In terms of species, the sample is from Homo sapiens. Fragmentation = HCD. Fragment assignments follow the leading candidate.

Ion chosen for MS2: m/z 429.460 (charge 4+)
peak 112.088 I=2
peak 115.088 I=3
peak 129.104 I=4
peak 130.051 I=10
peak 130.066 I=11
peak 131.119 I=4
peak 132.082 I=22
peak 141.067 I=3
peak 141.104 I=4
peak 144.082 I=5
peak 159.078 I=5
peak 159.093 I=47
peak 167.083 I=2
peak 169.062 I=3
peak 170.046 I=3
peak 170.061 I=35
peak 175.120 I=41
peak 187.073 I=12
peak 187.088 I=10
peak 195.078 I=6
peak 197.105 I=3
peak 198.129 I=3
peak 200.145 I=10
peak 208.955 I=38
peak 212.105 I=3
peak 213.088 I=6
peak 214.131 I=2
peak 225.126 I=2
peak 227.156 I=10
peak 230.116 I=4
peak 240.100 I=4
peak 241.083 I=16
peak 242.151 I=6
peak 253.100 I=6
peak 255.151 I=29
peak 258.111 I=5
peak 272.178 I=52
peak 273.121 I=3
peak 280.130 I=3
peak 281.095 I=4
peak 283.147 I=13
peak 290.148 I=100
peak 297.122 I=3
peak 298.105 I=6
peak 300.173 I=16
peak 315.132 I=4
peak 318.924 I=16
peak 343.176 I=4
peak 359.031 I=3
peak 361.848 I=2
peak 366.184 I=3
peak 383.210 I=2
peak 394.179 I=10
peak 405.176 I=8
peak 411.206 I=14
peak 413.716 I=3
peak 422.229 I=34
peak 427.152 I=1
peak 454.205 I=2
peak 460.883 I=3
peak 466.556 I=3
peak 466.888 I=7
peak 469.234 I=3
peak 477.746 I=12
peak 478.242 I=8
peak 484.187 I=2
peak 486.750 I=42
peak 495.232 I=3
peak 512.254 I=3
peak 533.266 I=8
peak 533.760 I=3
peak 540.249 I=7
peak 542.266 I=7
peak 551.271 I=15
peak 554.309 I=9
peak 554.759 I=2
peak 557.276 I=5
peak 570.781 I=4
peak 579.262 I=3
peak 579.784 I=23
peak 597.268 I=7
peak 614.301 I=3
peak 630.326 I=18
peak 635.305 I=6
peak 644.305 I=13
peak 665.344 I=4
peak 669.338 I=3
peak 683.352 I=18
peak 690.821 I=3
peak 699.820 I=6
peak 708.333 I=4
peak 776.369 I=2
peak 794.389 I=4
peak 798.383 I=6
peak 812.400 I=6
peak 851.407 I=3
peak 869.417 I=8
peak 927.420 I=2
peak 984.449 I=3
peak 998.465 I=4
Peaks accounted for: 290.148 is y2, 272.178 is a2, 159.093 is imm(W), 486.750 is y8^2, 175.120 is y1, 422.229 is y7^2, 579.784 is y10^2, 630.326 is y5, 300.173 is b2, 551.271 is y9^2, 411.206 is b3-NH3, 644.305 is y11^2, 187.073 is internal EG, 477.746 is y8-H2O^2, 533.266 is y4, 405.176 is y3, 478.242 is y8-NH3^2, 542.266 is y9-H2O^2, 540.249 is b4-NH3, 597.268 is b5-NH3, 242.151 is internal IQ, 635.305 is y11-H2O^2, 699.820 is y12-NH3^2, 258.111 is internal QE, 557.276 is b4, 159.078 is internal EG-CO, 708.333 is y12^2, 230.116 is internal QE-CO, 570.781 is y10-H2O^2, 343.176 is internal EGR, 240.100 is internal QE-H2O, 315.132 is internal QEG, 614.301 is b5, 413.716 is y7-NH3^2, 169.062 is internal EG-H2O, 297.122 is internal QEG-H2O, 273.121 is y2-NH3, 112.088 is imm(R-NH3), 214.131 is internal GR
Candidate peptides:
1. WIQEGEEGRPKDDR: 99%
Mods: none | Molecular formula: C72H111N23O26 | Monoisotopic mass: 1713.8071 Da | Explained intensity: 57% | Bond coverage: 11 of 13 | Source protein: Urokinase plasminogen activator surface receptor (PLAUR, Q03405) | Order taken from the database: W1-I2, G8-R9